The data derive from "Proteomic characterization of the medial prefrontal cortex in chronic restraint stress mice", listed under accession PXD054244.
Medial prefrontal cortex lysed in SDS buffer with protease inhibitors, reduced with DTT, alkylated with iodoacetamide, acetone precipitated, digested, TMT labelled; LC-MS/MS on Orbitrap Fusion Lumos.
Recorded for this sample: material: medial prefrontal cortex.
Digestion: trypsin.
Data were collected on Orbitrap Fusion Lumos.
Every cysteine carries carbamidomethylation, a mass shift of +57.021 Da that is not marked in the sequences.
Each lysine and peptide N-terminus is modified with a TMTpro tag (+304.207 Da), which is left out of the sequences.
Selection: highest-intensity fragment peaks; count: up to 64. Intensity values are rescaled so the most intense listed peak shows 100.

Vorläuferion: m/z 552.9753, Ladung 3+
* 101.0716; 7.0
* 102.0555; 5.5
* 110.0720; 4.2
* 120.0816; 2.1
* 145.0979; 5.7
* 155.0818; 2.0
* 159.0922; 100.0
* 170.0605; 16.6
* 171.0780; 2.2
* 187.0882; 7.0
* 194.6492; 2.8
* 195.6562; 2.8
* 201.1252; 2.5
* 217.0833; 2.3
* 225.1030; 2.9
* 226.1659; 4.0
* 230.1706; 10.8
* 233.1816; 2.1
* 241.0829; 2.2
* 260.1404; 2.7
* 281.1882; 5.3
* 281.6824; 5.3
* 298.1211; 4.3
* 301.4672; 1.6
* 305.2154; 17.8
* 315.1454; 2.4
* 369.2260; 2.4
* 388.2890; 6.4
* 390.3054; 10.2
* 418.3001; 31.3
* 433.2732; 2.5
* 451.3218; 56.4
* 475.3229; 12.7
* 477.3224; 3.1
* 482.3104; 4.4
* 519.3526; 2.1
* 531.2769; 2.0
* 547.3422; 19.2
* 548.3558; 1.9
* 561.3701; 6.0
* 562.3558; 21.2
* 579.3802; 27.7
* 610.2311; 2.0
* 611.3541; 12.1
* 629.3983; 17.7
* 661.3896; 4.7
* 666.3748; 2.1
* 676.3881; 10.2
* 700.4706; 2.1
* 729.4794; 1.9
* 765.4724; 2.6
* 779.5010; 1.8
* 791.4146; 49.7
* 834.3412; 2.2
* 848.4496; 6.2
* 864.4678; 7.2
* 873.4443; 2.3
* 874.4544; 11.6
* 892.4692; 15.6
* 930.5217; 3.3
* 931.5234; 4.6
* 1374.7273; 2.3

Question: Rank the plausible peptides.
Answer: IEEDTWQK, probability 99%

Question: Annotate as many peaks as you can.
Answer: y1 = 451.3218; y1++ = 226.1659; y2 = 579.3802; y3 = 765.4724; b1 = 418.3001; b2 = 547.3422; b3 = 676.3881; b4 = 791.4146; b5 = 892.4692; y2-H2O = 561.3701; y2-NH3 = 562.3558; y2-NH3++ = 281.6824; b5-H2O = 874.4544; a1 = 390.3054; a2 = 519.3526; a5 = 864.4678; internal-DT = 217.0833; internal-WQ = 315.1454; imm Q = 101.0716; imm E = 102.0555; imm W = 159.0922; intact tag = 305.2154

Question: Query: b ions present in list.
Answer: b1, b2, b3, b4 and b5.

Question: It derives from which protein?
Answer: Calcium-activated potassium channel subunit alpha-1 (Kcnma1, Q08460), residues 584 to 591.